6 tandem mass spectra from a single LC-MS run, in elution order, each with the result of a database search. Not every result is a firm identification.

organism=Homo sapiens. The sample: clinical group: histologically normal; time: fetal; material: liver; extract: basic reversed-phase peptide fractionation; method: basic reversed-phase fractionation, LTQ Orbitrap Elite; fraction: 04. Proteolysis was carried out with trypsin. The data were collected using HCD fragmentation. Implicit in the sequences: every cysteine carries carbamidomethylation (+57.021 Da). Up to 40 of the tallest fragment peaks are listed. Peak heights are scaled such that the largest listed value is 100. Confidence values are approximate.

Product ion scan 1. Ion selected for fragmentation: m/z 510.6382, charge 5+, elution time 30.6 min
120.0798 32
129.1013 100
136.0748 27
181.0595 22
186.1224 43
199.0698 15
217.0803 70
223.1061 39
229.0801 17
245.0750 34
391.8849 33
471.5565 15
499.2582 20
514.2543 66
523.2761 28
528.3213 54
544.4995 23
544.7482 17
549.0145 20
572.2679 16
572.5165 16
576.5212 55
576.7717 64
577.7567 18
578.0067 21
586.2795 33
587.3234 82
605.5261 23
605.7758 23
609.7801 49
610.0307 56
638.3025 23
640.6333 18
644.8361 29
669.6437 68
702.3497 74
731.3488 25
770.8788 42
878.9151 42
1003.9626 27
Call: (ac)-ADEGKSYSEHDDERVNFPQRK - firm
Explained intensity: 64% | Taxon: Homo sapiens
Fragment matches: immonium F at 120.0798, y1-H2O+ at 129.1013, immonium Y at 136.0748, internal GK at 186.1224, internal SE-H2O at 199.0698, internal SE at 217.0803, b2+ at 229.0801, internal DE at 245.0750, y9+++ at 391.8849, internal ERVN at 499.2582, y12+++ at 514.2543, y4+ at 528.3213, y14+++ at 586.2795, y9++ at 587.3234, y15+++ at 640.6333, y10++ at 644.8361, y16+++ at 669.6437, y11++ at 702.3497, y18+++ at 731.3488, y12++ at 770.8788, y14++ at 878.9151, y16++ at 1003.9626

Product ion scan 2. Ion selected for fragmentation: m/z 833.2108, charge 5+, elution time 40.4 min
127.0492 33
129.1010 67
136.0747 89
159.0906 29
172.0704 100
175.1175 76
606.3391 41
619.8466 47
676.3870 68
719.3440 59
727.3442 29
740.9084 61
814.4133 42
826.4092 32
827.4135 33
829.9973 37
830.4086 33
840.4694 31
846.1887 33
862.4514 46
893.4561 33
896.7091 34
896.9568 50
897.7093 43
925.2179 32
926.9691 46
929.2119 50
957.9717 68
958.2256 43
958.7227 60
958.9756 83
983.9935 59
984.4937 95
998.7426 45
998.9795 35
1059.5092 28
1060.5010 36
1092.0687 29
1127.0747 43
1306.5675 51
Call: GNYDEGFGHRPHKDLWASKNENEEILERPAQLANAR - good
Explained intensity: 41% | Taxon: Homo sapiens
Fragment matches: immonium Y at 136.0747, immonium W at 159.0906, b2+ at 172.0704, y1+ at 175.1175, y11++ at 619.8466, y12++ at 676.3870, y13++ at 740.9084, y8+ at 840.4694, y15++ at 862.4514, y16++ at 926.9691, y17++ at 983.9935, y17++ isotope at 984.4937, y20++ at 1127.0747

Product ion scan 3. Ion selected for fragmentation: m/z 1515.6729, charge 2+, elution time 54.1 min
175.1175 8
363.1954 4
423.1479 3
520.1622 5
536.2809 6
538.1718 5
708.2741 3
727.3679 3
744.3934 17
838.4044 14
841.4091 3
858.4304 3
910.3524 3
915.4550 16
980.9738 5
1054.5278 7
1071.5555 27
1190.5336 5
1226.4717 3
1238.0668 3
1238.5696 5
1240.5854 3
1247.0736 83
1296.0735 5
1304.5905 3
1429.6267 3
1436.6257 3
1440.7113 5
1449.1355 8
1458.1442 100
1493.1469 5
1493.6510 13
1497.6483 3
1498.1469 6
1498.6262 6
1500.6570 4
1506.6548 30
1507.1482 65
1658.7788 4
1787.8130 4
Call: N(deam)GSYDIGMACGVESMSLADRGNPGNITSR - firm
Explained intensity: 91% | Taxon: Homo sapiens
Fragment matches: y1+ at 175.1175, y3+ at 363.1954, b4+ at 423.1479, b5-H2O+ at 520.1622, b5+ at 538.1718, b7+ at 708.2741, y7-NH3+ at 727.3679, y7+ at 744.3934, y16++ at 838.4044, y8-NH3+ at 841.4091, y8+ at 858.4304, b9+ at 910.3524, y9+ at 915.4550, y19++ at 980.9738, y10-NH3+ at 1054.5278, y10+ at 1071.5555, y23++ at 1190.5336, b12+ at 1226.4717, y24-H2O++ at 1238.0668, y24-NH3++ at 1238.5696, y12-NH3+ at 1240.5854, y24++ at 1247.0736, y25-NH3++ at 1296.0735, y25++ at 1304.5905, y27++ at 1429.6267, y14-NH3+ at 1440.7113, y28-H2O++ at 1449.1355, y28++ at 1458.1442, p-H2O++ at 1506.6548, p-NH3++ at 1507.1482, y16-NH3+ at 1658.7788, y17-NH3+ at 1787.8130

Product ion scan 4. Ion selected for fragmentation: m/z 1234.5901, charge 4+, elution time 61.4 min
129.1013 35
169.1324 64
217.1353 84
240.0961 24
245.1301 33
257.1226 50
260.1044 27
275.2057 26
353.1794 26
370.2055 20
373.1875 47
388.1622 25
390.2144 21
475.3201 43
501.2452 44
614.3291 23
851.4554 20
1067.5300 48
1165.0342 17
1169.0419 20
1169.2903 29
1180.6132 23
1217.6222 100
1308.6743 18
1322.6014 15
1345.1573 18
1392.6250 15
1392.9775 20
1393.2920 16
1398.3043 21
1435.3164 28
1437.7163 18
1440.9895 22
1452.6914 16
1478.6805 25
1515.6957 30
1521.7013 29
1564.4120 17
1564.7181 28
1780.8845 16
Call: LMQQLQDLEECREELDTDEYEETKKETLEQLSEFNDSLKK isolated at M+1 - good
Explained intensity: 57% | Taxon: Homo sapiens
Fragment matches: y1-H2O+ at 129.1013, a2+ at 217.1353, b2+ at 245.1301, internal QQ at 257.1226, internal MQ at 260.1044, y2+ at 275.2057, internal QQL at 370.2055, b3+ at 373.1875, internal MQQ at 388.1622, y4+ at 475.3201, b4+ at 501.2452, b5+ at 614.3291, y7+ at 851.4554, y9+ at 1067.5300, y10+ at 1180.6132, y11+ at 1308.6743, y34+++ at 1398.3043, y12+ at 1437.7163, y35+++ at 1440.9895, y24++ at 1452.6914, y36+++ at 1478.6805, y15+ at 1780.8845

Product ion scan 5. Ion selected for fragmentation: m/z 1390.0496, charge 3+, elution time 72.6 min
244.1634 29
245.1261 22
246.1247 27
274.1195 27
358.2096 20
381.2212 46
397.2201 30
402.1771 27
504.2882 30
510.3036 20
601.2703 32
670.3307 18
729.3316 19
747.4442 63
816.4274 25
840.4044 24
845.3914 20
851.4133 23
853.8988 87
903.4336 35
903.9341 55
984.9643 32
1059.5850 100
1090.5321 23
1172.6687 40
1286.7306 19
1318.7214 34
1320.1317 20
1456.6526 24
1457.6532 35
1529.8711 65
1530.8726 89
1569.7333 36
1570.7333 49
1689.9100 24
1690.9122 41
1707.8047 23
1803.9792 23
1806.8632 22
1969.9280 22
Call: CLQQALHTFQNDIHVYPIWLCPFILPSQPGLVHPK isolated at M+1 - speculative / CLQQALHTFQ(deam)NDIHVYPIWLCPFILPSQPGLVHPK - speculative / CLQQALHTFQN(deam)DIHVYPIWLCPFILPSQPGLVHPK - speculative
Taxon: Homo sapiens
Fragment matches (top candidate): y2+ at 244.1634, internal PF at 245.1261, a2+ at 246.1247, b2+ at 274.1195, internal PFI at 358.2096, y3+ at 381.2212, internal PIW at 397.2201, b3+ at 402.1771, internal PGLVH at 504.2882, internal PIWL at 510.3036, b5+ at 601.2703, internal PIWLC at 670.3307, y7+ at 747.4442, b14-NH3++ at 845.3914, b7+ at 851.4133, b14++ at 853.8988, b15++ at 903.4336, b15++ isotope at 903.9341, b16++ at 984.9643, y10+ at 1059.5850, y11+ at 1172.6687, b12+ at 1456.6526, b12+ isotope at 1457.6532, y14+ at 1529.8711, y14+ isotope at 1530.8726, b13+ at 1569.7333, b13+ isotope at 1570.7333, y15+ at 1689.9100, y15+ isotope at 1690.9122

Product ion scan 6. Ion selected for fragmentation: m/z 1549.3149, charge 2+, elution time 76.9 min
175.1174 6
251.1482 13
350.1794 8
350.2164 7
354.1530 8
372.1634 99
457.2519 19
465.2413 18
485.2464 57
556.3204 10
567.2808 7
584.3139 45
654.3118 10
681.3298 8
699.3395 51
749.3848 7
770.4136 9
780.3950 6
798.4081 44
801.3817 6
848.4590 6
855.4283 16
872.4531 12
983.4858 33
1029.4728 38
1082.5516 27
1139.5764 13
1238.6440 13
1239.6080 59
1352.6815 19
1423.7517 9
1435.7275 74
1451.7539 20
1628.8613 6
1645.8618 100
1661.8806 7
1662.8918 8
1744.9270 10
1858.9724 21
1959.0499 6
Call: YAHLVDVGQVGVNVPIPVPLPMFSFTGSR isolated at M+1 - good
Explained intensity: 95% | Taxon: Homo sapiens
Fragment matches: y1+ at 175.1174, internal HL at 251.1482, internal HLV at 350.2164, b3-H2O+ at 354.1530, b3+ at 372.1634, a4+ at 457.2519, internal HLVD at 465.2413, b4+ at 485.2464, a5+ at 556.3204, y5+ at 567.2808, b5+ at 584.3139, y6+ at 654.3118, b6-H2O+ at 681.3298, b6+ at 699.3395, a7+ at 770.4136, b7-H2O+ at 780.3950, b7+ at 798.4081, y7+ at 801.3817, b8+ at 855.4283, b9+ at 983.4858, y9+ at 1029.4728, b10+ at 1082.5516, b11+ at 1139.5764, b12+ at 1238.6440, y11+ at 1239.6080, b13+ at 1352.6815, a14+ at 1423.7517, y13+ at 1435.7275, b14+ at 1451.7539, y15+ at 1645.8618, b16+ at 1661.8806, b16+ isotope at 1662.8918, y16+ at 1744.9270, y17+ at 1858.9724